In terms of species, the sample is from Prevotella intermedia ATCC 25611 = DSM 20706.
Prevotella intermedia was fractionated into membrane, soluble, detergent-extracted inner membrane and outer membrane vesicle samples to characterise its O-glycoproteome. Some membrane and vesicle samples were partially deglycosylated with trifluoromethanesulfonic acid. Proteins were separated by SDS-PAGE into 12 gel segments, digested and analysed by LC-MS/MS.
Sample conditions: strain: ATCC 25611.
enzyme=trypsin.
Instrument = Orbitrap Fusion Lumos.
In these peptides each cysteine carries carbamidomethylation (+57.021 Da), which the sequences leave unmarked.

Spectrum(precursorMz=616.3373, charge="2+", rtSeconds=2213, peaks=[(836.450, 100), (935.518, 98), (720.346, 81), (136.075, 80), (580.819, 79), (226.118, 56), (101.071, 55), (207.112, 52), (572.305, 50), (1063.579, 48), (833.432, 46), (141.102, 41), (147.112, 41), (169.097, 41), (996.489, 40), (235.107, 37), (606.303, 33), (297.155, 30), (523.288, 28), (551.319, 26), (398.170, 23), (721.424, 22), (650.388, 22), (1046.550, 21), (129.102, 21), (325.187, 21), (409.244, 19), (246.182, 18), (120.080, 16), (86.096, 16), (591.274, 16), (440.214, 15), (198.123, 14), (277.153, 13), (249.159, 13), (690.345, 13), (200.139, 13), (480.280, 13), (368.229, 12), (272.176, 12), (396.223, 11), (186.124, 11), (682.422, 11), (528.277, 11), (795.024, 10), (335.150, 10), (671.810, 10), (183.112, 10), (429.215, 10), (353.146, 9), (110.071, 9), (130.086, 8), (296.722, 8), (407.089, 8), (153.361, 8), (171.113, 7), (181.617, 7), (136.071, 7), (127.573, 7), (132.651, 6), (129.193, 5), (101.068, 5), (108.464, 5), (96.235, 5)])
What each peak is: y1 at 147.112; y2 at 246.182; y3 at 409.244; y4 at 480.280; y5 at 551.319; y6 at 650.388; y7 at 721.424; y8 at 836.450; y9 at 935.518; y10 at 1063.579; y11++ at 580.819; b2 at 169.097; b3 at 297.155; b4 at 396.223; y1-H2O at 129.102; y1-NH3 at 130.086; y10-NH3 at 1046.550; y10-H2O++ at 523.288; y11-NH3++ at 572.305; a2 at 141.102; a4 at 368.229; internal AV at 171.113; internal PQ-CO at 198.123; internal AY-CO at 207.112; internal PQ at 226.118; internal AY at 235.107; internal PQV at 325.187; internal PQVD at 440.214; imm Q at 101.071; imm Y at 136.075
Match: APQVDAVAAYVK (99%)
Explained intensity: 68% | Cleavages seen: 11 of 11 | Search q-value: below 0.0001 | Precursor neutral mass: 1230.660 Da | Order not shown by the fragments: none